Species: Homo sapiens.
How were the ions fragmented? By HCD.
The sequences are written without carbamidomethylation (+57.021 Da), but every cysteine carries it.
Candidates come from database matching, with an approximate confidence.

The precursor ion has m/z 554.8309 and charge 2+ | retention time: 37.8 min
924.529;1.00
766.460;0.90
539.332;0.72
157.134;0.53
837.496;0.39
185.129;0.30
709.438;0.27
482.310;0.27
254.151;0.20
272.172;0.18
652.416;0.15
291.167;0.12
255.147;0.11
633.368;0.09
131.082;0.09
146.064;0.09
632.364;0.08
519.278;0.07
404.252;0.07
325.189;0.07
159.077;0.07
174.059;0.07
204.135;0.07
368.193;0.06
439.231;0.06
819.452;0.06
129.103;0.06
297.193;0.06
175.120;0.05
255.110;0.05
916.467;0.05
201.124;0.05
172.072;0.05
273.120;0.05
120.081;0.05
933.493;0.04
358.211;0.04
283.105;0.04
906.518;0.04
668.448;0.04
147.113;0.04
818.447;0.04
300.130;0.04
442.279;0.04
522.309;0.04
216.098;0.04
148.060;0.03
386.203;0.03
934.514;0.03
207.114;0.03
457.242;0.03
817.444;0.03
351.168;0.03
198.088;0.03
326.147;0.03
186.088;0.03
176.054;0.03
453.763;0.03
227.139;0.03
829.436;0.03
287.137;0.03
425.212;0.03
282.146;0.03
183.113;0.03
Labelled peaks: 175.120 = y1; 272.172 = y2; 482.310 = y4; 539.332 = y5; 652.416 = y6; 709.438 = y7; 766.460 = y8; 924.529 = y10; 185.129 = b2; 457.242 = b6; 255.147 = y2-NH3; 522.309 = y5-NH3; 906.518 = y10-H2O; 453.763 = y10-H2O++; 254.151 = b3-H2O; 325.189 = b4-H2O; 439.231 = b6-H2O; 157.134 = a2; 131.082 = internal-SA-CO; 159.077 = internal-SA; 183.113 = internal-LS-H2O; 186.088 = internal-AGG; 198.088 = internal-SAG-H2O; 201.124 = internal-LS; 216.098 = internal-SAG; 273.120 = internal-SAGG
Top hit: ALSAGGLGPLPR - 99%
PTMs: none; Mass error: +6.5 ppm; Explained intensity: 71%; Cleavages seen: 8 of 11; Organism: Homo sapiens; Observed mass: 1107.647 Da; Order not fixed by the main ion series: A1-L2, S3-A4, P9-L10